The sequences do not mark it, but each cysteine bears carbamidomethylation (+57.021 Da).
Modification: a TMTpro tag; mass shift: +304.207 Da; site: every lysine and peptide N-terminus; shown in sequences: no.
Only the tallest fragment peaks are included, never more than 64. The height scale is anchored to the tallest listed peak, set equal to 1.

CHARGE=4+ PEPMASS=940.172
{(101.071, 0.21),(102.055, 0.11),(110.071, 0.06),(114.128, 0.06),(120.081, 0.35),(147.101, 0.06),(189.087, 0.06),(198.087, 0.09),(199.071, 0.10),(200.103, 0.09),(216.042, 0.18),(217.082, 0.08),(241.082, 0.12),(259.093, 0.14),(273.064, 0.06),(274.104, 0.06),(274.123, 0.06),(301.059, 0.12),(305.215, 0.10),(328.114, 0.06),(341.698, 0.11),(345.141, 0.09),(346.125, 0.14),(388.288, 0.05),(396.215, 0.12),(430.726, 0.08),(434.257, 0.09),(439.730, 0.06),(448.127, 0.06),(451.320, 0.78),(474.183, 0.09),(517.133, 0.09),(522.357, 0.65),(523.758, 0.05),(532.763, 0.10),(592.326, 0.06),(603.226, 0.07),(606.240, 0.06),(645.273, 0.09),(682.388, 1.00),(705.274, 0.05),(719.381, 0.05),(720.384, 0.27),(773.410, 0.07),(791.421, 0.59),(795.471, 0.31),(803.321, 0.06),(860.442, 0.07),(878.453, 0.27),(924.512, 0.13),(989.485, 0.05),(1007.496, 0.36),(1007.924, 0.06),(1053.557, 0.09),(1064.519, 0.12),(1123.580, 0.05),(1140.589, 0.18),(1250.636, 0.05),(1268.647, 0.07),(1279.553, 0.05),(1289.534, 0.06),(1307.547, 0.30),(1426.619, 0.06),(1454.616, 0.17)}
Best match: EGTQASEGY(ph)FSQSQEEEFAQSEELCAK - secure
Calculated mass: 3756.6635 Da
Bonds covered: 17 of 26
Species: Homo sapiens
Precursor neutral mass: 3756.659 Da
Peak labels: y1 451.320, y2 522.357, y3 682.388, y3^2 341.698, y4 795.471, y5 924.512, y6 1053.557, y7 1140.589, y8 1268.647, b1 434.257, b3 592.326, b4 720.384, b5 791.421, b6 878.453, b7 1007.496, b8 1064.519, b9 1307.547, b10 1454.616, y8-18 1250.636, b5-18 773.410, b6-18 860.442, b7-18 989.485, b9-18 1289.534, a9 1279.553, a10 1426.619, int(SE-28) 189.087, int(SE-18) 199.071, int(QA) 200.103, int(SE) 217.082, int(EE-18) 241.082, int(EE) 259.093, int(GY(ph)-28) 273.064, int(SEG) 274.104, int(LC) 274.123, int(GY(ph)) 301.059, int(SEE-18) 328.114, int(SQE) 345.141, int(SEE) 346.125, int(GY(ph)F) 448.127, int(SQEE) 474.183, int(SEGY(ph)) 517.133, Q immonium 101.071, E immonium 102.055, F immonium 120.081, Y(ph) immonium 216.042, intact tag 305.215

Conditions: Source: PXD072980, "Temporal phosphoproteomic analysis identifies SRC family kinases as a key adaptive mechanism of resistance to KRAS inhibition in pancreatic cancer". Organism of origin: Homo sapiens. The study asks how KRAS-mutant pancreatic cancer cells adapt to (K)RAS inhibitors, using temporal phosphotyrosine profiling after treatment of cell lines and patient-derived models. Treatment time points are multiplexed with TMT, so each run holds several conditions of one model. Protease used: trypsin. Spectra from Orbitrap Exploris 480, fragmentation method HCD.